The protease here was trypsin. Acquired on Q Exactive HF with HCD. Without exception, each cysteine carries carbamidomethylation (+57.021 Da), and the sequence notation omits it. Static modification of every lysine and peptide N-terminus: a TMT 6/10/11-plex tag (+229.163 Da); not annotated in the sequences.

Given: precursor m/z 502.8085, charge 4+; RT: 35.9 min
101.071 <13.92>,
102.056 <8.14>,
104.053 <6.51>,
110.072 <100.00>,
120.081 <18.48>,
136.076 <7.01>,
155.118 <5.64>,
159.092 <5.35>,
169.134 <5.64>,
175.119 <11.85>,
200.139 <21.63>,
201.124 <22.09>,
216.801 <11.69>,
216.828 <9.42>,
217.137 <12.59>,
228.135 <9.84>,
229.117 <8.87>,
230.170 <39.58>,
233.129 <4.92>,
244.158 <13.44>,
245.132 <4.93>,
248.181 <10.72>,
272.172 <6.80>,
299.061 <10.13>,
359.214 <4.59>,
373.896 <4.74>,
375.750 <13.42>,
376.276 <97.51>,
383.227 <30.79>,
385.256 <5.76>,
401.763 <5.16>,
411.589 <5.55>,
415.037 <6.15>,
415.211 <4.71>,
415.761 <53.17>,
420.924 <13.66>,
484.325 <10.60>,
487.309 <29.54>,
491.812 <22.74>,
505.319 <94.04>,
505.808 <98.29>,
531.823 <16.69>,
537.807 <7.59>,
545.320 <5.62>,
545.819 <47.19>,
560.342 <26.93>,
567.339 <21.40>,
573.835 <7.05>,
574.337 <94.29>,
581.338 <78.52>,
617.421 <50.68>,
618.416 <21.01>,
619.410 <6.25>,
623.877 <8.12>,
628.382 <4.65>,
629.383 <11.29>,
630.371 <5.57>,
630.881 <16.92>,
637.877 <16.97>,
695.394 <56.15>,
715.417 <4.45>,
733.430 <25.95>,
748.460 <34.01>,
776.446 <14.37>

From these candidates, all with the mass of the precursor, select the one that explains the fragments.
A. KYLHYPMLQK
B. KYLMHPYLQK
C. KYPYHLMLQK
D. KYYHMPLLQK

C - KYPYHLMLQK. How many b and y ions does each candidate match? 6 for A, 3 for B, 10 for C and 3 for D.

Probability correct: 0.99
Peak annotations: Q immonium (101.071); M immonium (104.053); H immonium (110.072); Y immonium (136.076); int LM-CO (217.137); intact tag (230.170); y(2)-NH3²⁺ (244.158); int LM (245.132); b(2)²⁺ (375.750); y(1) (376.276); b(5)³⁺ (383.227); b(3)-NH3²⁺ (415.761); b(6)³⁺ (420.924); y(2)-NH3 (487.309); b(4)²⁺ (505.808); b(5)²⁺ (574.337); y(7)²⁺ (581.338); y(3) (617.421); b(6)²⁺ (630.881); y(4) (748.460)